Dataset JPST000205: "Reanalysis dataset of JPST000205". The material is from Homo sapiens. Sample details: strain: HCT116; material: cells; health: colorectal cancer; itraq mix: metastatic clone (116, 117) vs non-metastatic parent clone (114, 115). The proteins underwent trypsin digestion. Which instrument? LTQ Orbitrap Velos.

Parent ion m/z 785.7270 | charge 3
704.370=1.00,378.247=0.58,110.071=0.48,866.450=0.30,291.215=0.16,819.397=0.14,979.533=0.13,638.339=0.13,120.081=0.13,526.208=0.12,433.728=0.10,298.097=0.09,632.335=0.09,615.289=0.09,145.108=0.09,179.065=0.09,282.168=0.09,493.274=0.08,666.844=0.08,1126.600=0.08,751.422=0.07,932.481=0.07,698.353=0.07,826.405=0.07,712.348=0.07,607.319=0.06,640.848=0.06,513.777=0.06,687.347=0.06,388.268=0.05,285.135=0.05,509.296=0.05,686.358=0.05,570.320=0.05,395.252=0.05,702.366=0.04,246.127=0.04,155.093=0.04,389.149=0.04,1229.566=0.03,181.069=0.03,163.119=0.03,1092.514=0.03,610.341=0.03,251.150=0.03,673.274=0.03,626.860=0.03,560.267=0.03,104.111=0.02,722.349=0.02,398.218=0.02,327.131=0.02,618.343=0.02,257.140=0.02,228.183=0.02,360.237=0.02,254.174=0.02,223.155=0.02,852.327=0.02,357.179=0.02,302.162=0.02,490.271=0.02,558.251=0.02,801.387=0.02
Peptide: (+144.10)-HLNEIDLFHC(+57.02)IDPNDSK(+144.10)
Match probability: 99%
Other possibilities: none found
Precursor error: +1.0 ppm
Matched intensity: 84%
Bonds covered: 16 of 16
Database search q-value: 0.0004
Residues the ladder does not order: none
Peak annotations:
y5	704.370
y2	378.247
H immonium	110.071
b6	866.450
y1	291.215
y6	819.397
b7	979.533
b4	638.339
F immonium	120.081
internal HC(+57.02)ID	526.208
b6++	433.728
internal HC(+57.02)	298.097
b9++	632.335
y9++	615.289
whole tag	145.108
b1	282.168
y3	493.274
b8	1126.600
b5	751.422
y7	932.481
b12++	826.405
b10++	712.348
y4	607.319
y5-NH3	687.347
internal FH	285.135
b3	509.296
y5-H2O	686.358
b2	395.252
internal C(+57.02)ID	389.149
y9	1229.566
y8	1092.514
a4	610.341
internal LFH	398.218
internal DPN	327.131
internal FH-CO	257.140
y2-H2O	360.237
a1	254.174
internal LNE	357.179
b7++	490.271
internal LFHC(+57.02)	558.251
y6-H2O	801.387